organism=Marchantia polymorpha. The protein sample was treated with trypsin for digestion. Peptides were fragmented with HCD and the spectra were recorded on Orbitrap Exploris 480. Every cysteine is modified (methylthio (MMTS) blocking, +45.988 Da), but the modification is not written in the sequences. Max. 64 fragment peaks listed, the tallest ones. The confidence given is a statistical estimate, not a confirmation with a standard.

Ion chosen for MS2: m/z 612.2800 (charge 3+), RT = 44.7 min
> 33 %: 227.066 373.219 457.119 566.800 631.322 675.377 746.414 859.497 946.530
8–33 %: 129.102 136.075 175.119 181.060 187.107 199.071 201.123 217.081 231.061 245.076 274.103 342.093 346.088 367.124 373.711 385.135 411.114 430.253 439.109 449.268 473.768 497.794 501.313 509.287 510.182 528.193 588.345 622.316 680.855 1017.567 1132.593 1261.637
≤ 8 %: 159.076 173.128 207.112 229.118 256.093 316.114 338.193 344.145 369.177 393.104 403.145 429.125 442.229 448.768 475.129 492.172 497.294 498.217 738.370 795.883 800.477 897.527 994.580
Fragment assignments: 175.119 is y1 +R, 373.219 is y3 +PT, 501.313 is y4 +K, 588.345 is y5 +S, 675.377 is y6 +S, 338.193 is y6++, 746.414 is y7 +A, 373.711 is y7++, 859.497 is y8 +L, 430.253 is y8++, 946.530 is y9 +S, 473.768 is y9++, 1017.567 is y10 +A, 509.287 is y10++, 1132.593 is y11 +D, 566.800 is y11++, 1261.637 is y12 +E, 631.322 is y12++, 680.855 is y13++ +V, 738.370 is y14++ +D, 795.883 is y15++ +D, 245.076 is b2 +ED, 475.129 is b4 +DD, 622.316 is y12-H2O++, 227.066 is b2-H2O, 342.093 is b3-H2O, 457.119 is b4-H2O, 217.081 is a2, 159.076 is int(AS), 173.128 is int(SL-CO), 201.123 is int(SL), 229.118 is int(VE), 231.061 is int(DD), 256.093 is int(DAS-H2O), 274.103 is int(DAS), 316.114 is int(EDA), 344.145 is int(DVE), 346.088 is int(DDD), 403.145 is int(EDAS)
Ranked matches:
1) EDDDVEDASLASSKPTR	99%
Modified residues: none; Elemental formula: C73H119N21O34; Precursor mass error: -2.5 ppm; Explained intensity: 76%; Bond coverage: 14 of 16; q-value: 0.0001; Neutral mass: 1833.818 Da; Order taken from the database: E1-D2, P15-T16